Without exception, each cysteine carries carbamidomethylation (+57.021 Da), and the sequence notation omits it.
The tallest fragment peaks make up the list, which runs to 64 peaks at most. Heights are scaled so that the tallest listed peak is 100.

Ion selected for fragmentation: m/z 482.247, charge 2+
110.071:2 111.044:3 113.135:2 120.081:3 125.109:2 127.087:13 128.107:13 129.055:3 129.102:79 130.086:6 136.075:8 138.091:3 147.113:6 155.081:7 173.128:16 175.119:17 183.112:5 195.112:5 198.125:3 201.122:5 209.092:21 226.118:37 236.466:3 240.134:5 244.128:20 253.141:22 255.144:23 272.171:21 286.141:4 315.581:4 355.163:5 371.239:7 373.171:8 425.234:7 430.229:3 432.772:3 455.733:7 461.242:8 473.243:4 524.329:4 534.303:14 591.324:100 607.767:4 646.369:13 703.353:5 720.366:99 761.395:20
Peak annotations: imm Y at 136.075, y1 at 175.119, b2-H2O at 226.118, b2 at 244.128, y2-NH3 at 255.144, y2 at 272.171, b3-H2O at 355.163, y3 at 371.239, b3 at 373.171, precursor-H2O++ at 473.243, y4 at 534.303, y5 at 591.324, y6 at 720.366
Proposed sequence: DKEGYVPR
Reliability: 99%
Also possible: none found
Modifications: none
Elemental formula: C42H66N12O14
Cleavages seen: 6 of 7
Organism: Homo sapiens
Residues whose order the peaks leave open: D1-K2

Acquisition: The sample under study is from Homo sapiens. For these spectra the fragmentation method was HCD.